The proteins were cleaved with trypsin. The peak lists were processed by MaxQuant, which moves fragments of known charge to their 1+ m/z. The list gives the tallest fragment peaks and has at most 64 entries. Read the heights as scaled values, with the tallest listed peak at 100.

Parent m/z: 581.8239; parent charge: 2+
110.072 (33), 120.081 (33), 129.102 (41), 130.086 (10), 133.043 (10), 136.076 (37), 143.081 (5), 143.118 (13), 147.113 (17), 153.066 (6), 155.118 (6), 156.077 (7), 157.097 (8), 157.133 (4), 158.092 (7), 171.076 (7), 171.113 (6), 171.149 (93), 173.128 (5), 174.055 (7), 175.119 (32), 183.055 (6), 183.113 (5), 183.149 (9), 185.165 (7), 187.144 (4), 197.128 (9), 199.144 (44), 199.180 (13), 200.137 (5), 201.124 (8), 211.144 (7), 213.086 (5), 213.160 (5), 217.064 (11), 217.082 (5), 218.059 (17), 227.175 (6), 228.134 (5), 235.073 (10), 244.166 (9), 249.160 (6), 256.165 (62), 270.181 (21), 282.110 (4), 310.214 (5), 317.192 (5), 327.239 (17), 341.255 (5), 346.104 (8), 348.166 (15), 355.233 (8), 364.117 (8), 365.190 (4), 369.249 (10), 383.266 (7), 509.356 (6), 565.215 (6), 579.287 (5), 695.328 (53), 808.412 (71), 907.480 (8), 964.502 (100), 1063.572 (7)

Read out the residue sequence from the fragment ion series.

Precursor at m/z 581.8239 and 2+, hence neutral mass 1161.633 Da.

y ions, from the C-terminus, starting at water plus a proton (19.018):
y1 175.119: +156.101 = R
y2 365.190: +190.071 = W(+3.99)
y(n) 695.328: +330.138 = unidentified residues
y(n) 808.412: +113.084 = L/I
y(n) 907.480: +99.068 = V
y(n) 964.502: +57.022 = G
y(n) 1063.572: +99.070 = V
How far from the last y ion to MH+? 99.07 = V

b ladder, read from the N-terminal end, beginning with a proton (1.007):
b2 199.144: +198.137 = maybe V + V
b3 256.165: +57.021 = G
b4 355.233: +99.068 = V

What the steps support is VVGVL[gap 330.138]W[+3.9949]R; they leave the rest open. Each L may be isoleucine.

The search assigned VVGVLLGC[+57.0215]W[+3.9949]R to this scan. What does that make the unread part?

330.138 = LGC[+57.0215] (calculated 330.136)
Calculated mass 1161.633 Da; observed 1161.633 Da.

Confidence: 90%
Ions assigned: {"129.10": "int VG-CO", "133.04": "immonium C(cam)", "143.12": "int LG-CO", "157.10": "int VG", "158.09": "y1-NH3", "171.11": "int LG", "171.15": "a2", "175.12": "y1", "185.17": "int VL-CO", "199.14": "b2", "199.18": "int LL-CO", "213.16": "int VL", "218.06": "int GC[+57.0215]", "227.18": "int LL", "256.17": "b3", "270.18": "int GVL", "327.24": "a4", "348.17": "y5^2+", "355.23": "b4", "365.19": "y2", "369.25": "int VGVL", "383.27": "int GVLL", "565.22": "y4-NH3", "695.33": "y5", "808.41": "y6", "907.48": "y7", "964.50": "y8", "1063.57": "y9"}